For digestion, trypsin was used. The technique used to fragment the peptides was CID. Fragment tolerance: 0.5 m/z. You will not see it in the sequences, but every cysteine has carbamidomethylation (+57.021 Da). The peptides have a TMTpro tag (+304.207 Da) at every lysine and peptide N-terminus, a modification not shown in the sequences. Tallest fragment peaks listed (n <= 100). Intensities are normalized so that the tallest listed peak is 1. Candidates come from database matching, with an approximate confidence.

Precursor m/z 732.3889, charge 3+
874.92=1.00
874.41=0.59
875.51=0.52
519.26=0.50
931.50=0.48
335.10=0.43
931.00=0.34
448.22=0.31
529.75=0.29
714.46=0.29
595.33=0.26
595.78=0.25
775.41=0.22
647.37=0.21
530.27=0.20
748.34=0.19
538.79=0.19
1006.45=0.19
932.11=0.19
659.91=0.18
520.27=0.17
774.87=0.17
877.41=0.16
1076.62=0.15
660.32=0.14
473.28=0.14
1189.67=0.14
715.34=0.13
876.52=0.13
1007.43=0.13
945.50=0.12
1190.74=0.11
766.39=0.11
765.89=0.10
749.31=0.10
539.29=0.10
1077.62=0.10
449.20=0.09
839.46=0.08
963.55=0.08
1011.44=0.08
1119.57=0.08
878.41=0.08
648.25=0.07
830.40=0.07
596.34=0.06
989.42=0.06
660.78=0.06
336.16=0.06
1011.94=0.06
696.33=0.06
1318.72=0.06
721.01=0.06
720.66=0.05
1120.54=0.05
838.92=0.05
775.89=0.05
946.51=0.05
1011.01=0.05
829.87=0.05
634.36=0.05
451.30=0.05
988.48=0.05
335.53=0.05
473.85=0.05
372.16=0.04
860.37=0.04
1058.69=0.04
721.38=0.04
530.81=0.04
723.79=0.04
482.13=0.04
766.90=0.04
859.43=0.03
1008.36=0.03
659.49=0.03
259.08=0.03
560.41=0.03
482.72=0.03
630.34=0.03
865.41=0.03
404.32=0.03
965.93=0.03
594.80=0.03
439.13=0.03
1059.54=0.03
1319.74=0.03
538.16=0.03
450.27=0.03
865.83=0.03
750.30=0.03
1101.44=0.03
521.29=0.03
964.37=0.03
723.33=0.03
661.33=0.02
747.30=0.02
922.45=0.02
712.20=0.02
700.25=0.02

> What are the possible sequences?
#1 VTELESLLEETQAICR	confident

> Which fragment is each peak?
b13^2+: 874.92
y4: 519.26
b14^2+: 931.50
y2: 335.10
y3: 448.22
b8^2+: 595.33
b11^2+: 775.41
y5: 647.37
y6: 748.34
b7^2+: 538.79
y8: 1006.45
b9^2+: 659.91
y4 isotope: 520.27
y7: 877.41
b7: 1076.62
b8: 1189.67
y8 isotope: 1007.43
b6-H2O: 945.50
b8 isotope: 1190.74
b11-H2O^2+: 765.89
y6 isotope: 749.31
b7 isotope: 1077.62
y3 isotope: 449.20
b6: 963.55
b15^2+: 1011.44
y9: 1119.57
y7 isotope: 878.41
y5 isotope: 648.25
b9: 1318.72
y9 isotope: 1120.54
b12^2+: 838.92
b6-H2O isotope: 946.51
b3: 634.36
y8-H2O: 988.48
y7-NH3: 860.37
b7-H2O: 1058.69
y9^2+: 560.41
y5-NH3: 630.34
b1: 404.32
b7-H2O isotope: 1059.54
b6 isotope: 964.37

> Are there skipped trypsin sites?
None were missed.